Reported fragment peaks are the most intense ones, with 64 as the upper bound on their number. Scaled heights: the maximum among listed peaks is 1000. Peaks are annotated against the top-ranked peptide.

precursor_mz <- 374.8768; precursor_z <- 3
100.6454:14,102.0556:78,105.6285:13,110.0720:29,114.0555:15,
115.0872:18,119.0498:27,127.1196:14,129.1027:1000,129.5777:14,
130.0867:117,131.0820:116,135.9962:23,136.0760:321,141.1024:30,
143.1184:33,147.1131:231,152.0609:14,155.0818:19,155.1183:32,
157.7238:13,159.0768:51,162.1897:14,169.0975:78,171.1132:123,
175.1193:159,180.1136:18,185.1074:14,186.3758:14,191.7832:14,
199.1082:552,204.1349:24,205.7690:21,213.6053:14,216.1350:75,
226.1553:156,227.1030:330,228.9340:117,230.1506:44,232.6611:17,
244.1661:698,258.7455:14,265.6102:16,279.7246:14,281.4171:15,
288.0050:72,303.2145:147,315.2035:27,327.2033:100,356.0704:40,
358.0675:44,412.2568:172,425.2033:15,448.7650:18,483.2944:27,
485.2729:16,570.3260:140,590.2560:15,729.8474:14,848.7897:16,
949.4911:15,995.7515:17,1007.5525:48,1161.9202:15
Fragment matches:
* 129.1027 = y1-H2O
* 244.1661 = y2
* 199.1082 = a2
* 227.1030 = b2
* 147.1131 = y1
* 412.2568 = y4
* 226.1553 = y2-H2O
* 570.3260 = y6
* 130.0867 = y1-NH3
* 131.0820 = internal SA-CO
* 327.2033 = internal PTK
* 169.0975 = internal AP
* 102.0556 = imm. E
* 216.1350 = internal KS
* 159.0768 = internal SA
* 1007.5525 = y10-H2O
* 230.1506 = internal TK
* 141.1024 = internal AP-CO
* 483.2944 = y5
* 315.2035 = y3
* 448.7650 = y9++
* 485.2729 = internal PTKSA
* 425.2033 = b4
Ranked matches:
* PEPTKSAPAPK (confidence 0.99)
Mods: none
Matched intensity: 72%
Backbone bonds with an ion: 8 of 10
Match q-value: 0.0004
Protein: Histone H2B type 1-M (H2bc14, P10854)
Protein positions: 2-12
Protein's organism: Mus musculus
Order not fixed by the main ion series: P1-E2, P3-T4

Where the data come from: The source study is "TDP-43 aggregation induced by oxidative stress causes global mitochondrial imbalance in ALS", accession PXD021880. Sample from Mus musculus. Proteins were digested with trypsin. Acquisition was done on Q Exactive HF. The peak lists were processed by MaxQuant, which moves fragments of known charge to their 1+ m/z.